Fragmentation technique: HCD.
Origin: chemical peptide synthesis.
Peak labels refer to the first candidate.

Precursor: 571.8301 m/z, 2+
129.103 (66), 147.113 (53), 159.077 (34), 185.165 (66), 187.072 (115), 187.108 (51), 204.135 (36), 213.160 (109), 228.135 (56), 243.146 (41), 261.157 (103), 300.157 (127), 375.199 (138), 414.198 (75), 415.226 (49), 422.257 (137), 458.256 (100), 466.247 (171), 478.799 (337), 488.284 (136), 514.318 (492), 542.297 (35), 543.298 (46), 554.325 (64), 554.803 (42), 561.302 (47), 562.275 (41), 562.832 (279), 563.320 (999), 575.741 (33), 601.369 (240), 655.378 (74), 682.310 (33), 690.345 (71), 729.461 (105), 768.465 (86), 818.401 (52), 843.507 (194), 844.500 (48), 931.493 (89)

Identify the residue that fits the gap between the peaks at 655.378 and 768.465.
Observed 113.087, residue mass 113.084, matched to leucine or isoleucine (L/I).

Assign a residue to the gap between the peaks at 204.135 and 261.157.
They sit 57.022 apart, and that matches glycine (G) (residue mass 57.021).

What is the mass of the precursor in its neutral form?
1141.646 Da, from (m/z − 1.00728) × 2.

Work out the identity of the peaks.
{"147.113": "y1 +K", "204.135": "y2 +G", "261.157": "y3 +G", "375.199": "y4 +N", "488.284": "y5 +I", "601.369": "y6 +L", "729.461": "y7 +K", "843.507": "y8 +N", "422.257": "y8(2+)", "478.799": "y9(2+) +L", "514.318": "y10(2+) +A", "187.072": "b2 +DA", "300.157": "b3 +L", "414.198": "b4 +N", "542.297": "b5 +K", "655.378": "b6 +L", "768.465": "b7 +I", "129.103": "y1-18", "187.108": "y2-17", "243.146": "y3-18", "159.077": "a2", "562.832": "p-18(2+)", "563.320": "p-17(2+)", "228.135": "internal LN"}

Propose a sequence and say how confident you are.
DALNKLINGGK [very high, 99%]

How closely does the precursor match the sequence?
Against the calculated m/z of 571.8300, the error is +0.1 ppm.

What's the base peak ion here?
Identity of m/z 563.320: p-17(2+) - the whole peptide after loss of ammonia.